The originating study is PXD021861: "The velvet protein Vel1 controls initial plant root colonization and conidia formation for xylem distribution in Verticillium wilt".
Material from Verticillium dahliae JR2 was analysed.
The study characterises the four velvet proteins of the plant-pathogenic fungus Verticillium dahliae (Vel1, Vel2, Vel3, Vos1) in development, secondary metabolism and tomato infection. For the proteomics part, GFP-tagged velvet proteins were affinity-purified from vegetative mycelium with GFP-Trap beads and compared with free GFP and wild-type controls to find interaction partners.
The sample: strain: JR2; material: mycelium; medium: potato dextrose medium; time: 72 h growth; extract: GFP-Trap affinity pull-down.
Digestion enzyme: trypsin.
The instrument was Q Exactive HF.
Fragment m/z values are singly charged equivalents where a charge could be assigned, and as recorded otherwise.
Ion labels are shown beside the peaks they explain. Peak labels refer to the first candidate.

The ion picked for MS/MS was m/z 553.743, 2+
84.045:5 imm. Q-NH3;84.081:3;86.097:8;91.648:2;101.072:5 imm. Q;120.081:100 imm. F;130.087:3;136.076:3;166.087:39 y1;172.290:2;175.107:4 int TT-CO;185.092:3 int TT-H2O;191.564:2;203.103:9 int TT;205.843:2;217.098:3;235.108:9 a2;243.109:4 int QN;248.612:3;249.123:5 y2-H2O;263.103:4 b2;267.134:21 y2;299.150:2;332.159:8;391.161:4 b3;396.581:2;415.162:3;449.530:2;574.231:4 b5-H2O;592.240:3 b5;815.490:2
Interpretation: FDQNSFTTF 99%
Modifications: none
Formula: C51H67N11O17
Calculated monoisotopic mass: 1105.4716 Da
Intensity explained: 81%
Bonds covered: 5 of 8
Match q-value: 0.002
Specificity: one end was not made by the enzyme